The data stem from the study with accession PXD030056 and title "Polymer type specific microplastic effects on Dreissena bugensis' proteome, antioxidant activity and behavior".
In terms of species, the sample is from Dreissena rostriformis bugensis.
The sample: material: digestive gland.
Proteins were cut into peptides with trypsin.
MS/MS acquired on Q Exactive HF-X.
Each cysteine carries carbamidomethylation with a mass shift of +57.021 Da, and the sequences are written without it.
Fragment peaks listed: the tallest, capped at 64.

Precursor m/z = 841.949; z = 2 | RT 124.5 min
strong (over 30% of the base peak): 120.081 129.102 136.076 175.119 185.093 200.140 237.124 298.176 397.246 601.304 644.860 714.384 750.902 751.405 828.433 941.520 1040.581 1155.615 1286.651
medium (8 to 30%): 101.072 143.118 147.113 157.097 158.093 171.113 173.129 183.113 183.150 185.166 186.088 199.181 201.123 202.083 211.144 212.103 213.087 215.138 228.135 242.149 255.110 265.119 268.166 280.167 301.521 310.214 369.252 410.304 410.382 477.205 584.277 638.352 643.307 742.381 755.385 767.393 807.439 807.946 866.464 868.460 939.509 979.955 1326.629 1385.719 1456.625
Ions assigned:
175.119 → y1
601.304 → y5
714.384 → y6
828.433 → y7
941.520 → y8
1040.581 → y9
1155.615 → y10
1286.651 → y11
1385.719 → y12
185.093 → b2
298.176 → b3
397.246 → b4
643.307 → b6
742.381 → b7
158.093 → y1-NH3
584.277 → y5-NH3
280.167 → b3-H2O
157.097 → a2
369.252 → a4
183.150 → int. PL-CO
200.140 → int. LN-CO
202.083 → int. NS
211.144 → int. PL
212.103 → int. PN
228.135 → int. LN
310.214 → int. PLV
101.072 → imm(Q)
Matches:
1. SPLVMDVLNIPNSQR 99%
Modifications: none
Elemental formula: C72H123N21O23S
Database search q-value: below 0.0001
Source protein: Dynein heavy chain, cytoplasmic (DPMN_093307, A0A9D4R1R3)
Position in protein: 1584-1598
Neutral mass: 1681.883 Da